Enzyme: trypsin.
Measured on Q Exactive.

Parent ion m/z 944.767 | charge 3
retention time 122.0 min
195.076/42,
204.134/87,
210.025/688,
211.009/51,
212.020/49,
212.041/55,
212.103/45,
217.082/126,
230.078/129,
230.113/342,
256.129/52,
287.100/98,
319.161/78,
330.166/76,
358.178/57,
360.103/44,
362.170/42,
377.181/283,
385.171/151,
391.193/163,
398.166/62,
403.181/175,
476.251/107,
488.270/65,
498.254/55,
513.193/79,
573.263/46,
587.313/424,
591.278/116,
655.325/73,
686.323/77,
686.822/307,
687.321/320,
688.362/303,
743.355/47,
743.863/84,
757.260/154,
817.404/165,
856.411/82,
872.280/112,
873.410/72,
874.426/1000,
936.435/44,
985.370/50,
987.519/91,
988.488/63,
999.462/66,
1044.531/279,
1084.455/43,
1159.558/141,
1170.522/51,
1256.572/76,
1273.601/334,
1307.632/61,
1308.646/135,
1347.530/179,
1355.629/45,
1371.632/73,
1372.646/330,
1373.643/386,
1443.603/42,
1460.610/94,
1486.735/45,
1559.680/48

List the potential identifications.
TQFVDPNADDEDLVNDGLGETPVSER - very strong

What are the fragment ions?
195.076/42 [?],
204.134/87 [?],
210.025/688 [?],
211.009/51 [?],
212.020/49 [?],
212.041/55 [?],
212.103/45 [b2-18],
217.082/126 [SE internal],
230.078/129 [ND internal],
230.113/342 [b2],
256.129/52 [?],
287.100/98 [NDG internal],
319.161/78 [?],
330.166/76 [?],
358.178/57 [?],
360.103/44 [DDE internal],
362.170/42 [FVD internal],
377.181/283 [b3],
385.171/151 [GETP internal],
391.193/163 [y3],
398.166/62 [DPNA internal],
403.181/175 [?],
476.251/107 [b4],
488.270/65 [?],
498.254/55 [?],
513.193/79 [PNADD internal],
573.263/46 [b5-18],
587.313/424 [y5],
591.278/116 [b5],
655.325/73 [?],
686.323/77 [?],
686.822/307 [?],
687.321/320 [?],
688.362/303 [y6],
743.355/47 [?],
743.863/84 [?],
757.260/154 [?],
817.404/165 [y7],
856.411/82 [y8-18],
872.280/112 [?],
873.410/72 [b8],
874.426/1000 [y8],
936.435/44 [?],
985.370/50 [?],
987.519/91 [?],
988.488/63 [?],
999.462/66 [?],
1044.531/279 [y10],
1084.455/43 [?],
1159.558/141 [y11],
1170.522/51 [?],
1256.572/76 [y12-17],
1273.601/334 [y12],
1307.632/61 [?],
1308.646/135 [?],
1347.530/179 [b12],
1355.629/45 [?],
1371.632/73 [?],
1372.646/330 [?],
1373.643/386 [?],
1443.603/42 [?],
1460.610/94 [b13],
1486.735/45 [?],
1559.680/48 [b14]

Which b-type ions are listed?
b2, b3, b4, b5, b8, b12, b13 and b14.

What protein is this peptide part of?
AP-3 complex subunit beta (rb-RA, A0A0C5K8A6), residues 255 to 280 (shared; other genes: 1).